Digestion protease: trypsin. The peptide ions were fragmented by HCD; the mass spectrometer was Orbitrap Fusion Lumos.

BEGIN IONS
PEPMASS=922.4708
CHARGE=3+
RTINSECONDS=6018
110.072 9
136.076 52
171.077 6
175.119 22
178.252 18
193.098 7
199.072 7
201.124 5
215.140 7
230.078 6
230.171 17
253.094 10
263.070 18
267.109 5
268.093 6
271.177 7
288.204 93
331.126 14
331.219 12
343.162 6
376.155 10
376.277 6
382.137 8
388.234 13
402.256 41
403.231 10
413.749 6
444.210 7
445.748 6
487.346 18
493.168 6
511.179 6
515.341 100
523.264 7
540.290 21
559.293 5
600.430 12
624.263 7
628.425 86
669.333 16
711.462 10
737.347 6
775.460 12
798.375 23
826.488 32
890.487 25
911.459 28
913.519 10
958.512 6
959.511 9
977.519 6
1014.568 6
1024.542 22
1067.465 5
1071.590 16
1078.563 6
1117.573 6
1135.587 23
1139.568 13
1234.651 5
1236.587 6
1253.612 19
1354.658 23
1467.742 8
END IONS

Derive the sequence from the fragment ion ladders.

The precursor at m/z 922.4708, charge 3+, has a neutral mass of 2764.391 Da.

The y-ion series, read from the C-terminus, with a start of 19.018 (water plus a proton):
y1 175.119: +156.101 = R
y2 288.204: +113.085 = L/I
y3 403.231: +115.027 = D
y4 540.290: +137.059 = H
y5 669.333: +129.043 = E
y6 798.375: +129.042 = E
y7 911.459: +113.084 = L/I
y8 1024.542: +113.083 = L/I
y9 1139.568: +115.026 = D
y10 1253.612: +114.044 = N
y11 1354.658: +101.046 = T
y12 1467.742: +113.084 = L/I
MH+ minus the last y ion: 1297.66 = an open gap

Here is the b series, read from the N-terminus and starting from a proton (1.007):
b1 331.219: +330.212 = T with the terminal +229.16
b2 402.256: +71.037 = A
b3 515.341: +113.085 = L/I
b4 628.425: +113.084 = L/I
b5 775.460: +147.035 = M(+15.99)
b6 890.487: +115.027 = D
b7 977.519: +87.032 = S
b8 1078.563: +101.044 = T
b9 1135.587: +57.024 = G

Between the cleavages of b 1135.587 and y 1467.742, by the precursor mass: 163.08 = Y

The matching peptide is [+229.1629]-TAIIM[+15.9949]DSTGYLTNDIIEEHDIR; 2764.379 Da is its calculated mass. Note that the steps do not separate L from I.

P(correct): 0.99
Identified fragments: 110.072 -> imm. H, 136.076 -> imm. Y, 175.119 -> y1, 215.140 -> internal LT, 230.078 -> internal ND, 230.171 -> tag ion, 253.094 -> internal HD, 263.070 -> internal M[+15.9949]D, 267.109 -> internal EH, 271.177 -> y2-NH3, 288.204 -> y2, 331.126 -> internal TND, 331.219 -> b1, 343.162 -> internal NDI, 376.155 -> internal IM[+15.9949]D, 382.137 -> internal EHD, 402.256 -> b2, 403.231 -> y3, 444.210 -> internal LTND, 487.346 -> a3, 511.179 -> internal EEHD, 515.341 -> b3, 523.264 -> y4-NH3, 540.290 -> y4, 600.430 -> a4, 628.425 -> b4, 669.333 -> y5, 711.462 -> b5-CH4SO, 775.460 -> b5, 798.375 -> y6, 826.488 -> b6-CH4SO, 890.487 -> b6, 911.459 -> y7, 913.519 -> b7-CH4SO, 959.511 -> b7-H2O, 977.519 -> b7, 1014.568 -> b8-CH4SO, 1024.542 -> y8, 1071.590 -> b9-CH4SO, 1078.563 -> b8, 1117.573 -> b9-H2O, 1135.587 -> b9, 1139.568 -> y9, 1234.651 -> b10-CH4SO, 1236.587 -> y10-NH3, 1253.612 -> y10, 1354.658 -> y11, 1467.742 -> y12